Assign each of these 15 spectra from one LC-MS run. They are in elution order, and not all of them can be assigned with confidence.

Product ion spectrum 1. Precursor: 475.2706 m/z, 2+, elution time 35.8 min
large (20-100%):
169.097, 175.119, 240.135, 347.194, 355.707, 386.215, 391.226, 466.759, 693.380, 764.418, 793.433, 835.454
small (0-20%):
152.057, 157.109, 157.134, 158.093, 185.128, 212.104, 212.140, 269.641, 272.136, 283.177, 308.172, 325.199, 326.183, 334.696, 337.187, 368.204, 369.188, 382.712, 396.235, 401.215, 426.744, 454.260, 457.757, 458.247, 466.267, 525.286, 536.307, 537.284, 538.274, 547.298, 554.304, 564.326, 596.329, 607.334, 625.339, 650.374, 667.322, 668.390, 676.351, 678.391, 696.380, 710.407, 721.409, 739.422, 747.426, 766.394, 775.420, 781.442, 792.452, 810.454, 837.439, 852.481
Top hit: PAAPARPNR
Chance of being right: 0.99
Molecular formula: C40H68N16O11 | Calculated mass: 948.5253 Da | Matched intensity: 79% | Cleavages seen: 6 of 8 | Organism: Ruegeria pomeroyi | Precursor neutral mass: 948.527 Da
Peak assignments: y1 175.12, y3 386.22, y6 710.41, y6++ 355.71, y7 781.44, y7++ 391.23, y8 852.48, y8++ 426.74, b2 169.10, b3 240.14, b4 337.19, b6 564.33, b8 775.42, y1-H2O 157.11, y1-NH3 158.09, y2-NH3 272.14, y3-H2O 368.20, y3-NH3 369.19, y4-NH3 525.29, y5-NH3 596.33, y6-NH3 693.38, y6-NH3++ 347.19, y7-NH3 764.42, y7-NH3++ 382.71, y8-NH3 835.45, b6-NH3 547.30, a3 212.14, a8 747.43, prec-H2O++ 466.27, prec-NH3++ 466.76, int PN 212.10, int PAR 325.20, int APAR 396.24

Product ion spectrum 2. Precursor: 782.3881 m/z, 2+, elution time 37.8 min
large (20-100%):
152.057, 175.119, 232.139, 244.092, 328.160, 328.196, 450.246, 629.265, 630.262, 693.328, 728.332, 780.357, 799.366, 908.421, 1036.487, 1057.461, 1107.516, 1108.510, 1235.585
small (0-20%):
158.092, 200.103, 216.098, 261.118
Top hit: KAQQAQQSGADAFGR at M+1
Chance of being right: 0.99
Molecular formula: C64H103N23O23 | Calculated mass: 1561.7597 Da | Matched intensity: 70% | Cleavages seen: 9 of 14 | Organism: Ruegeria pomeroyi | Precursor neutral mass: 1562.762 Da (M+1 peak)
Peak assignments: y1 175.12, y2 232.14, y4 450.25, y7 693.33, y8 780.36, y9 908.42, y10 1036.49, y11 1107.52, y12 1235.59, b3 328.20, y1-NH3 158.09, int AQ 200.10, int QS 216.10, int GAD 244.09, int AQQ 328.16, y11 M+1 1108.51

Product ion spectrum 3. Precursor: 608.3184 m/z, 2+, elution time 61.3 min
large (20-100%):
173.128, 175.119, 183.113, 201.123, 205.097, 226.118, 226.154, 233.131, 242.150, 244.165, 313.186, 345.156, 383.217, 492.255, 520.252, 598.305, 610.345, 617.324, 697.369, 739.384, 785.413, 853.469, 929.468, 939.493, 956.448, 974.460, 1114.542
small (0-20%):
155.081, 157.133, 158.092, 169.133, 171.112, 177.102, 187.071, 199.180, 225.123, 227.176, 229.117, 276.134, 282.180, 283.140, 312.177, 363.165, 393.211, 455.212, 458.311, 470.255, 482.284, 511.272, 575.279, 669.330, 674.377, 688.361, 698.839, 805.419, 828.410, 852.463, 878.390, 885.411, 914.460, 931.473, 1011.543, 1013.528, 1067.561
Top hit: FGASIEQVAHR at M+1
Chance of being right: 0.99
Molecular formula: C53H83N17O16 | Calculated mass: 1213.6204 Da | Matched intensity: 30% | Cleavages seen: 10 of 10 | Organism: Ruegeria pomeroyi | Precursor neutral mass: 1214.622 Da (M+1 peak)
Peak assignments: y1 175.12, y2 312.18, y3 383.22, y4 482.28, y5 610.35, y6 739.38, y7 852.46, y8 939.49, y8++ 470.26, y10 1067.56, b2 205.10, b3 276.13, b4 363.17, y1-NH3 158.09, b4-H2O 345.16, a2 177.10, y7 M+1 853.47

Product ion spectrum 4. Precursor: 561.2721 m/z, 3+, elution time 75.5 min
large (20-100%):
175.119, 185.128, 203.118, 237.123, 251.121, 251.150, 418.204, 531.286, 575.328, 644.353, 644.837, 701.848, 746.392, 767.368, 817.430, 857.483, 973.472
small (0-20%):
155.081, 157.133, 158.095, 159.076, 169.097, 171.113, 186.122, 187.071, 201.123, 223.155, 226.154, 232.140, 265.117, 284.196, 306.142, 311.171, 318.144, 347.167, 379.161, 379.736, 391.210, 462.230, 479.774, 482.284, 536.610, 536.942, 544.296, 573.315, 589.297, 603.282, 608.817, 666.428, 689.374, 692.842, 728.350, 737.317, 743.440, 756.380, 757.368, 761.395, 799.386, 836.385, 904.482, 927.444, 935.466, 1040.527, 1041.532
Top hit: FMDAEEAERAGLVSR at M+1
Chance of being right: 0.99
Molecular formula: C70H113N21O25S | Calculated mass: 1679.7937 Da | Matched intensity: 23% | Cleavages seen: 7 of 14 | Organism: Ruegeria pomeroyi | Precursor neutral mass: 1680.794 Da (M+1 peak)
Peak assignments: y1 175.12, y7++ 379.74, y9++ 479.77, y10++ 544.30, y11++ 608.82, y13++ 701.85, y14++ 767.37, y1-NH3 158.10, y13-H2O++ 692.84, a2 251.12

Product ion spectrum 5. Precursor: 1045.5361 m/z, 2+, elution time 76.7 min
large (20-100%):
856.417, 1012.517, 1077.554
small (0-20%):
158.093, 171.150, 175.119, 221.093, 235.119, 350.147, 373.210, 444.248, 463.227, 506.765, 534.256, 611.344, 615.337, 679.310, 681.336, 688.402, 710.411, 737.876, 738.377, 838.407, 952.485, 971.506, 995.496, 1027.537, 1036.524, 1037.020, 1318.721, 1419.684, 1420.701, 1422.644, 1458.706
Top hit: VVSISELPHDPQPRPMMR at M+1
Chance of being right: 0.90
Molecular formula: C90H149N27O26S2 | Calculated mass: 2088.0609 Da | Matched intensity: 69% | Cleavages seen: 6 of 17 | Organism: Ruegeria pomeroyi | Precursor neutral mass: 2089.058 Da (M+1 peak)
Peak assignments: y1 175.12, y4 534.26, y8 1012.52, y11++ 681.34, y12++ 737.88, y17++ 995.50, b6 615.34, b10 1077.55, y1-NH3 158.09, b7-H2O 710.41, a2 171.15, prec-NH3++ 1036.52, int PH 235.12, int PHD 350.15, int LPHD 463.23, y12++ M+1 738.38, prec-NH3++ M+1 1037.02

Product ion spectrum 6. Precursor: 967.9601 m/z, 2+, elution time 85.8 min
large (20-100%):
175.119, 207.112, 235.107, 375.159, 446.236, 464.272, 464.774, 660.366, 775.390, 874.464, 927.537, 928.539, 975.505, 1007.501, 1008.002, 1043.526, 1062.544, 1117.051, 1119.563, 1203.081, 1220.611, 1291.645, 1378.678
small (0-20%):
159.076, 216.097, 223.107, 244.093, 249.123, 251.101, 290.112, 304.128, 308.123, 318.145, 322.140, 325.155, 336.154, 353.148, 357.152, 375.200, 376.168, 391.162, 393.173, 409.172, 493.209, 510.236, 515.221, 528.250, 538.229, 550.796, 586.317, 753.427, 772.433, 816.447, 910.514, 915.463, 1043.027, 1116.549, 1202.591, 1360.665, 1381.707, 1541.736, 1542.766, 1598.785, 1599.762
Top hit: SFTGYSATGSTVDTLAAER at M+1
Chance of being right: 0.99
Molecular formula: C82H128N22O32 | Calculated mass: 1932.9065 Da | Matched intensity: 58% | Cleavages seen: 15 of 18 | Organism: Ruegeria pomeroyi | Precursor neutral mass: 1933.906 Da (M+1 peak)
Peak assignments: y1 175.12, y3 375.20, y4 446.24, y6 660.37, y7 775.39, y8 874.46, y9 975.51, y10 1062.54, y11 1119.56, y12 1220.61, y13 1291.65, y14 1378.68, y15 1541.74, b2 235.11, b3 336.15, b4 393.17, y12-H2O 1202.59, y14-H2O 1360.67, b3-H2O 318.15, b5-H2O 538.23, a2 207.11, int TG 159.08, int YS-CO 223.11, int FT 249.12, int YS 251.10, int GYS-H2O 290.11, int TGY-H2O 304.13, int GYS 308.12, int TGY 322.14, int TGYS 409.17

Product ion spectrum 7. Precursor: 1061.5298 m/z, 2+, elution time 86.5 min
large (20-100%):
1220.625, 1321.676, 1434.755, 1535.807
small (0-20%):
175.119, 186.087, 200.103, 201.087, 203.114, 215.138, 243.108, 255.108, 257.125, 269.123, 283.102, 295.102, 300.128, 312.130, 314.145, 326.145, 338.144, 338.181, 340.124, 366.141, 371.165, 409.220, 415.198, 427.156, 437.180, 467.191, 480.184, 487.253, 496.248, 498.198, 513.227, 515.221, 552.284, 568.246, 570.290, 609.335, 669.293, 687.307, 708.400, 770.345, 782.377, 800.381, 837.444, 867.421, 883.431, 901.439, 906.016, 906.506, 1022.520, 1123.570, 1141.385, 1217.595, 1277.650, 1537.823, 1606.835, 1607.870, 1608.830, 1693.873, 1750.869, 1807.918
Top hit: GGAQGGSATLTPTGQEVLSAYR at M+1
Chance of being right: 0.99
Molecular formula: C89H145N27O33 | Calculated mass: 2120.0498 Da | Matched intensity: 80% | Cleavages seen: 18 of 21 | Organism: Ruegeria pomeroyi | Precursor neutral mass: 2121.045 Da (M+1 peak)
Peak assignments: y1 175.12, y2 338.18, y3 409.22, y4 496.25, y5 609.34, y6 708.40, y7 837.44, y9 1022.52, y10 1123.57, y11 1220.63, y12 1321.68, y13 1434.76, y14 1535.81, y15 1606.84, y16 1693.87, y17 1750.87, y18 1807.92, b3 186.09, b4 314.15, b5 371.17, b7 515.22, b9 687.31, b10 800.38, b11 901.44, b7-NH3 498.20, b8-H2O 568.25, b9-H2O 669.29, b10-H2O 782.38, b11-H2O 883.43, int AQ 200.10, int TL 215.14, int QGG 243.11, int GAQ 257.13, int PTGQE 513.23

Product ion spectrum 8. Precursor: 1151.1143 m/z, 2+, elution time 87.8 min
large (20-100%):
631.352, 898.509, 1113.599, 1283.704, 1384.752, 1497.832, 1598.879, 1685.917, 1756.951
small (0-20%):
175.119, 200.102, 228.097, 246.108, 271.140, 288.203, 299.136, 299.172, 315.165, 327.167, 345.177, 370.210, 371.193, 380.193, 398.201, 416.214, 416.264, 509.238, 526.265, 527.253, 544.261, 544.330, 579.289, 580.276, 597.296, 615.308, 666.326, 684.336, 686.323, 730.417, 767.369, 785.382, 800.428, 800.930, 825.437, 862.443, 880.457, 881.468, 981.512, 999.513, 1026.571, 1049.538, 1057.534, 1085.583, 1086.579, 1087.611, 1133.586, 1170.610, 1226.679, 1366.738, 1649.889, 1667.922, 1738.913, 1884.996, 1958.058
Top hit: TGSVAQASTLTGLSQPAVSQQLR at M+1
Chance of being right: 0.99
Molecular formula: C96H166N30O35 | Calculated mass: 2299.2132 Da | Matched intensity: 82% | Cleavages seen: 18 of 22 | Organism: Ruegeria pomeroyi | Precursor neutral mass: 2300.214 Da (M+1 peak)
Peak assignments: y1 175.12, y2 288.20, y3 416.26, y5 631.35, y6 730.42, y8 898.51, y9 1026.57, y10 1113.60, y11 1226.68, y12 1283.70, y13 1384.75, y14 1497.83, y15 1598.88, y16 1685.92, y17 1756.95, b3 246.11, b4 345.18, b5 416.21, b7 615.31, y13-H2O 1366.74, b3-H2O 228.10, b4-H2O 327.17, b5-H2O 398.20, b6-H2O 526.27, b7-H2O 597.30, b8-H2O 684.34, b9-H2O 785.38, b11-H2O 999.51, int AQ 200.10, int AQA 271.14, int VAQ 299.17, int VSQ 315.17, int QQL 370.21

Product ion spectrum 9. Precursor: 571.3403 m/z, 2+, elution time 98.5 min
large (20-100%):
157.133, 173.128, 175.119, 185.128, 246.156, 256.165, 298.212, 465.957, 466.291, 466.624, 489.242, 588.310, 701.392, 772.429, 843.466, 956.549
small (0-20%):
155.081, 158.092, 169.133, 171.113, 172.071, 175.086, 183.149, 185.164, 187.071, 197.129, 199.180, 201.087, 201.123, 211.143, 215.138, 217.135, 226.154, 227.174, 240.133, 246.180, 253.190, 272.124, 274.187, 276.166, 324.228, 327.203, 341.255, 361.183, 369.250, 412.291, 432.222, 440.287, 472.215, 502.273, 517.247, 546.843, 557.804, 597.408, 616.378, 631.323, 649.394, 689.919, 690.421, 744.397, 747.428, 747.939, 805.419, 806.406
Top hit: AILAALVQDAR at M+1
Chance of being right: 0.99
Molecular formula: C50H89N15O15 | Calculated mass: 1139.6663 Da | Matched intensity: 63% | Cleavages seen: 9 of 10 | Organism: Ruegeria pomeroyi | Precursor neutral mass: 1140.666 Da (M+1 peak)
Peak assignments: y1 175.12, y2 246.16, y3 361.18, y4 489.24, y5 588.31, y6 701.39, y7 772.43, y8 843.47, y9 956.55, b2 185.13, b3 298.21, b4 369.25, b5 440.29, y1-NH3 158.09, y4-NH3 472.22, a2 157.13, a4 341.26, a5 412.29, int DA 187.07, int IL-CO 199.18, int IL 227.17, int LAA 256.17

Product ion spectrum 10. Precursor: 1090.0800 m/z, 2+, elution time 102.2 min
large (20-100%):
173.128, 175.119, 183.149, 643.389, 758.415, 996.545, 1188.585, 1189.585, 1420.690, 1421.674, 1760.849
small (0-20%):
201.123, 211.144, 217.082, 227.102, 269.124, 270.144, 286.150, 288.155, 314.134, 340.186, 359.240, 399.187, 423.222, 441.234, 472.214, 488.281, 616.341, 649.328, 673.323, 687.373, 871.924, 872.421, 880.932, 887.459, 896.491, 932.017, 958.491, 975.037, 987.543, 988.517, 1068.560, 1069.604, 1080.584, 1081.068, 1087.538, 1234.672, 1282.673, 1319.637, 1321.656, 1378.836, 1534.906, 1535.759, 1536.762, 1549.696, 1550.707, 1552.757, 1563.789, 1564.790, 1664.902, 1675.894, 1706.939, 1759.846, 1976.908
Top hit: ADERPLLTPAQIDDNIAGIR at M+1
Chance of being right: 0.90
Molecular formula: C93H156N28O32 | Calculated mass: 2177.1440 Da | Matched intensity: 37% | Cleavages seen: 7 of 19 | Organism: Ruegeria pomeroyi | Precursor neutral mass: 2178.145 Da (M+1 peak)
Peak assignments: y1 175.12, y6 643.39, y7 758.42, y12 1282.67, y16 1706.94, y17++ 932.02, y18++ 996.55, b4 472.21, b14 1535.76, y18-H2O++ 987.54, prec-NH3++ 1081.07, int TPA 270.14, b14 M+1 1536.76

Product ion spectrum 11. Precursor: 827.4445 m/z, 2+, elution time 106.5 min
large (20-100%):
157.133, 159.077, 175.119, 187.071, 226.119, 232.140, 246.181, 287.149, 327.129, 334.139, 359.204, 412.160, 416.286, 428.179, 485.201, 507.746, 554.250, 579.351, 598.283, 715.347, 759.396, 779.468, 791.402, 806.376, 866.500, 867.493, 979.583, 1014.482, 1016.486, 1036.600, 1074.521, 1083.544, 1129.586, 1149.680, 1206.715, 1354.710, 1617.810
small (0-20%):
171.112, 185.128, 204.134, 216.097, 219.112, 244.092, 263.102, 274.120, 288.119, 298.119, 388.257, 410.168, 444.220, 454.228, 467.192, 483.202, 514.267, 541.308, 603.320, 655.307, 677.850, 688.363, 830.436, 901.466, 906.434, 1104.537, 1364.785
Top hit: TGEGTGLGLSTVYGIVK at M+2
Chance of being right: 0.90
Molecular formula: C73H122N18O25 | Calculated mass: 1650.8829 Da | Matched intensity: 32% | Cleavages seen: 11 of 16 | Organism: Ruegeria pomeroyi | Precursor neutral mass: 1652.874 Da (M+2 peak)
Peak assignments: y2 246.18, y4 416.29, y5 579.35, y7 779.47, y8 866.50, y9 979.58, y10 1036.60, y11 1149.68, y12 1206.72, y14 1364.79, b2 159.08, b3 288.12, b4-H2O 327.13, b5-H2O 428.18, b6-H2O 485.20, b7-H2O 598.28, b8-H2O 655.31, int GTG 216.10, int GEG 244.09

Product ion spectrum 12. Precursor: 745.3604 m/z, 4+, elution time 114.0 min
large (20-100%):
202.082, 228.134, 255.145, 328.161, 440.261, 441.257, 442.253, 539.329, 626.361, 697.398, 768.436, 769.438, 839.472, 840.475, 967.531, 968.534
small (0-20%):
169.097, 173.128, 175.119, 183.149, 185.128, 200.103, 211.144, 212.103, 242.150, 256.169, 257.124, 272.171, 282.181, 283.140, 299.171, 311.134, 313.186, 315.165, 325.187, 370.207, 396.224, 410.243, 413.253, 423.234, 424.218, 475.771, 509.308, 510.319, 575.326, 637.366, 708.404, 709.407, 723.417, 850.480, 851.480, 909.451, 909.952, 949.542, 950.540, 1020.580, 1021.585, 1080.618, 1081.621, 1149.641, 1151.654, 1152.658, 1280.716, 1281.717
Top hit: none found
Precursor neutral mass: 2977.412 Da

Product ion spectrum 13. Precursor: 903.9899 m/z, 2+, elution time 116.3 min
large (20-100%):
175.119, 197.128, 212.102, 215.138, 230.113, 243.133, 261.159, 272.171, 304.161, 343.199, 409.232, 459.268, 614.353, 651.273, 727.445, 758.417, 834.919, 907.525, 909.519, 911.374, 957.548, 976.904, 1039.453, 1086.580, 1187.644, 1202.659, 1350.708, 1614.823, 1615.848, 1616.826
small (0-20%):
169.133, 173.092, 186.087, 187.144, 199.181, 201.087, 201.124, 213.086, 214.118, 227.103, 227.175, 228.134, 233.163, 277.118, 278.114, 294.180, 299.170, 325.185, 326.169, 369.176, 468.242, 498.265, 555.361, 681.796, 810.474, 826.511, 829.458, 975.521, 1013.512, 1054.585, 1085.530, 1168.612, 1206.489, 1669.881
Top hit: QTLLYTEMVTAPALVR at M+1
Chance of being right: 0.90
Molecular formula: C81H136N20O24S | Calculated mass: 1804.9757 Da | Matched intensity: 26% | Cleavages seen: 9 of 15 | Organism: Ruegeria pomeroyi | Precursor neutral mass: 1805.965 Da (M+1 peak)
Peak assignments: y1 175.12, y5 555.36, y7 727.45, y8 826.51, y9 957.55, y11 1187.64, y12 1350.71, b2 230.11, b3 343.20, b2-H2O 212.10, b2-NH3 213.09, b3-H2O 325.19, b3-NH3 326.17

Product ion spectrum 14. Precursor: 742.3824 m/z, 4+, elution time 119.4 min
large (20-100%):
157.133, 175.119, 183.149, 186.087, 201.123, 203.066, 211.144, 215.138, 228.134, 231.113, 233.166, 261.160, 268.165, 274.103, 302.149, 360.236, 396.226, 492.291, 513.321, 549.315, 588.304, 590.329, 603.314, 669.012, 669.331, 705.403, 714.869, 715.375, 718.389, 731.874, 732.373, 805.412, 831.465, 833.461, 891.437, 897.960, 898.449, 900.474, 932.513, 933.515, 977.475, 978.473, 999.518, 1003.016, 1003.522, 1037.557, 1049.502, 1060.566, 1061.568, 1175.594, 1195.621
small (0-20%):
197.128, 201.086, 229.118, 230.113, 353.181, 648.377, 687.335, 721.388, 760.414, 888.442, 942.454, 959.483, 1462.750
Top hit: LFLNDVEGAPLGQFSTVDQTLQTEGKR at M+3
Chance of being right: 0.85
Also possible: LFLNDVEGAPLGQ(deam)FSTVDQTLQTEGKR at M+2 (prob. 0.15)
Deamidation and a 13C precursor both add about 1 Da.
Molecular formula: C130H207N35O44 | Calculated mass: 2962.5036 Da | Matched intensity: 41% | Cleavages seen: 15 of 26 | Organism: Ruegeria pomeroyi | Precursor neutral mass: 2965.500 Da (M+3 peak)
Peak assignments under the best match: y1 175.12, y3 360.24, y5 590.33, y6 718.39, y7 831.47, y8 932.51, y9 1060.57, y10 1175.59, y10++ 588.30, y13 1462.75, y13++ 731.87, y14++ 805.41, y16++ 897.96, y18++ 1003.02, y18+++ 669.01, b2 261.16, b5 603.31, b8 888.44, b9 959.48, b9-NH3 942.45, a2 233.17, int PLG 268.17, int PLGQ 396.23, y13++ M+1 732.37, y8 M+1 933.52, y18++ M+1 1003.52, y9 M+1 1061.57

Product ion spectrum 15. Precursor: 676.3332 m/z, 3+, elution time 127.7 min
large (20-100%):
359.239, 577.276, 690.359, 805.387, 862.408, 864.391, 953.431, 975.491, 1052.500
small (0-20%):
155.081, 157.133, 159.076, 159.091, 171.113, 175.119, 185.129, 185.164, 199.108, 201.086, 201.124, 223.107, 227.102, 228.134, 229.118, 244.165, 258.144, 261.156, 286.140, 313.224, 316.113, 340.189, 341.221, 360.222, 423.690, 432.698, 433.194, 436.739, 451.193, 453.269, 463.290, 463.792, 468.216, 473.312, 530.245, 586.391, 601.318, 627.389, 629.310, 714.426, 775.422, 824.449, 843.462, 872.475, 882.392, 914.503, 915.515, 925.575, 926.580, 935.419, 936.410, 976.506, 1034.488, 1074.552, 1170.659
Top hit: GPGAGEGPTASAVLGDICDIAR
Chance of being right: 0.90
Molecular formula: C84H139N25O31S | Calculated mass: 2025.9790 Da | Matched intensity: 54% | Cleavages seen: 10 of 21 | Organism: Ruegeria pomeroyi | Precursor neutral mass: 2025.978 Da
Peak assignments: y1 175.12, y3 359.24, y5 577.28, y6 690.36, y7 805.39, y8 862.41, y9 975.49, y10 1074.55, b2 155.08, b11 882.39, b12 953.43, b13 1052.50, b6-H2O 451.19, b11-H2O 864.39, b12-H2O 935.42, b13-H2O 1034.49, int IA-CO 157.13, int AS 159.08, int AV 171.11, int IA 185.13, int PT 199.11, int DI-CO 201.12, int DI 229.12, int SAV 258.14, int LGD 286.14

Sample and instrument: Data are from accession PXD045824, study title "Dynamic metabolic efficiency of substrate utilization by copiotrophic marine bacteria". The study covers Alteromonas macleodii and Ruegeria pomeroyi DSS-3. The sample: strain: DSS-3; material: cells; medium: acetate. Proteins were subjected to digestion with trypsin. The experiment used Orbitrap Fusion as its mass spectrometer.